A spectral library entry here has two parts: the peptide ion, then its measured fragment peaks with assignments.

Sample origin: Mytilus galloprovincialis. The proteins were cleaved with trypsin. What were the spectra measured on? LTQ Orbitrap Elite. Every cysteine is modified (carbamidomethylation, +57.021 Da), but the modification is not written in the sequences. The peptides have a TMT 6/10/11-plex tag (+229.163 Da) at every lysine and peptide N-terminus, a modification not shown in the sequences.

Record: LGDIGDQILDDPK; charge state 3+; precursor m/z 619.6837
230.170/35 (tag ion);251.247/28;257.254/28;261.269/31;348.153/23;373.122/23;
456.011/23;473.328/84 (y2);515.301/68 (b3);588.886/16;628.386/25 (b4);641.298/16;
692.188/16;743.048/22;745.244/16;747.956/19;769.571/24;800.253/19;
800.438/100 (b6);809.028/19;809.101/18;816.458/32 (y5);824.399/17;843.030/22;
864.460/16;928.489/58 (b7);948.555/20;987.809/21;1003.330/18;1020.394/19;
1077.265/20;1200.619/25;1231.240/21;1231.675/20;1271.176/21;1410.585/25;
1569.528/25;1653.263/38;1733.290/27;1860.089/28
Probability: 0.99

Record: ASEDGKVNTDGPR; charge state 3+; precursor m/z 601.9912
175.119/16 (y1);230.114/9;230.170/43 (tag ion);251.248/87;253.254/6;255.145/12 (y2-NH3);
257.255/88;261.268/92;272.172/6 (y2);273.213/8 (a1);301.208/10 (b1);312.166/12 (y3-NH3);
329.193/100 (y3);376.276/10;444.303/15;477.322/6;517.281/7 (b3);548.359/9;
632.308/22 (b4);706.354/7;738.890/6;843.039/6;844.467/9;888.458/6;
1223.730/5;1317.630/10;1319.649/27;1437.656/6;1471.681/6;1473.693/6;
1477.704/7;1486.114/5;1487.701/10;1488.697/18;1491.694/6;1493.724/24;
1495.714/10;1702.360/6;1733.959/6;1747.479/6
Probability: 0.99

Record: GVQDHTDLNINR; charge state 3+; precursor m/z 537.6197
110.071/100 (immonium H);136.075/6;175.119/13 (y1);200.140/5 (internal-VQ-CO);225.099/4 (internal-DH-CO);228.134/8 (internal-VQ);
229.118/3 (internal-DL);230.170/13 (tag ion);251.247/24;253.093/4 (internal-DH);255.260/15;257.255/22;
259.274/13;272.135/9 (y2-NH3);287.192/6 (b1);289.162/7 (y2);343.160/5 (internal-VQD);358.264/9 (a2);
386.259/19 (b2);402.246/3 (y3);403.286/8;444.210/5 (internal-TDLN);486.323/4 (a3);499.262/5 (y4-NH3);
514.319/15 (b3);516.287/14 (y4);557.360/14;629.339/77 (b4);671.391/4;727.370/5 (y6-NH3);
744.398/34 (y6);827.437/6 (y7-H2O);845.445/39 (y7);917.613/5;952.933/4;1034.580/3;
1097.529/3 (y9);1168.206/3;1258.986/3;1460.918/4
Probability: 0.99